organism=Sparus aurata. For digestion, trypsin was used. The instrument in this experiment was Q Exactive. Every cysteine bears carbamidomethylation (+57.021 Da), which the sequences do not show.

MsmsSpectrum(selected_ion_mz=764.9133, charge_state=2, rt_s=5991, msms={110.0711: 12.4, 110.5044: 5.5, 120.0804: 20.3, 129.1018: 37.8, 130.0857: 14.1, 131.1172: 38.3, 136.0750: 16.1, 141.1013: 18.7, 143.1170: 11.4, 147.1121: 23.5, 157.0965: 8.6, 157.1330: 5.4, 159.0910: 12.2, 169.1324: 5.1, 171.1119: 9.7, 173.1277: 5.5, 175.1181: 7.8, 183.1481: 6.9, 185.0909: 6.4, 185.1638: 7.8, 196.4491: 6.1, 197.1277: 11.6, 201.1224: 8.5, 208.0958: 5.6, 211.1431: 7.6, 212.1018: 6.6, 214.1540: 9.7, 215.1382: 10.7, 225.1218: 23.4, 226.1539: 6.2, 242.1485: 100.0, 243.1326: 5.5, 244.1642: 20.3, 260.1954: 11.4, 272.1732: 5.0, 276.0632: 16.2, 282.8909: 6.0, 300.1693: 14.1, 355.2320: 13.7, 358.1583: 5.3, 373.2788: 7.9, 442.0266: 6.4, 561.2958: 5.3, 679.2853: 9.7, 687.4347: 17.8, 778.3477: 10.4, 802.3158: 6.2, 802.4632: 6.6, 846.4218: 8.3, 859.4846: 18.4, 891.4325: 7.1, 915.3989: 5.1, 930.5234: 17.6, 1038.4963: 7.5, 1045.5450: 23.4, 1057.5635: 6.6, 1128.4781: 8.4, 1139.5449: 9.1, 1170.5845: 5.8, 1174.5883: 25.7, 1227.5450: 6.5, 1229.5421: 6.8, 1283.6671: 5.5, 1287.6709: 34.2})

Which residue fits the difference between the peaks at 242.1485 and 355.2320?
Spacing 113.0835 -> leucine or isoleucine (L/I), residue mass 113.0841.

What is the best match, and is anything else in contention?
- LQIEDAGDSGGILLK [99%]

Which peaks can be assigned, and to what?
y1-H2O 129.1018, y1-NH3 130.0857, int. GI-CO 143.1170, y1 147.1121, int. GI 171.1119, a2 214.1540, int. IE-CO 215.1382, b2-NH3 225.1218, b2 242.1485, int. IE 243.1326, y2 260.1954, b3 355.2320, int. IED 358.1583, y3 373.2788, y7 687.4347, y8 802.4632, y9 859.4846, y10 930.5234, y11 1045.5450, y12 1174.5883, y13 1287.6709

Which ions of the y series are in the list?
y1, y2, y3, y7, y8, y9, y10, y11, y12 and y13.

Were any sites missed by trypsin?
The peptide contains none.

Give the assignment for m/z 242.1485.
The ion observed at m/z 242.1485 is b2. It represents the first 2 residues (LQ), charge 1+.